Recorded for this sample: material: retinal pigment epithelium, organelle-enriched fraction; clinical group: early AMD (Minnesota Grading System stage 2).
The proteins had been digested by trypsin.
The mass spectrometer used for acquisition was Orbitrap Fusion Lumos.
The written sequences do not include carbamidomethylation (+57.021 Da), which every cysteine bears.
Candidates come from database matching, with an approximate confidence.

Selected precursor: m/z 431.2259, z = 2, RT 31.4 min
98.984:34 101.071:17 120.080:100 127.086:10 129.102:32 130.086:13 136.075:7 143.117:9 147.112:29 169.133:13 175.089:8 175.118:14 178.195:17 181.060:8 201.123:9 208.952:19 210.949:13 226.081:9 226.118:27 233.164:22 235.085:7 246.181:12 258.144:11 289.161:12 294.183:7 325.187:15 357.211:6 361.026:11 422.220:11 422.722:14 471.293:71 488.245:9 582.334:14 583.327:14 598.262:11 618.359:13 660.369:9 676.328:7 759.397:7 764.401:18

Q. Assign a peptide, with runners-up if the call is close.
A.
1) QDFPQVK	99%

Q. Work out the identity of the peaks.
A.
* 120.080 = immonium F
* 471.293 = y4
* 129.102 = y1-18
* 147.112 = y1
* 226.118 = int. PQ
* 101.071 = a1
* 325.187 = int. PQV
* 422.722 = parent-17^2
* 130.086 = y1-17
* 618.359 = y5
* 246.181 = y2
* 422.220 = parent-18^2
* 598.262 = b5-18
* 226.081 = b2-18
* 357.211 = y3-17

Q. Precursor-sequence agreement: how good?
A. A theoretical m/z of 431.2269 puts the error at -2.3 ppm.

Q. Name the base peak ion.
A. The ion observed at m/z 120.080 is immonium F. It represents the immonium ion of phenylalanine.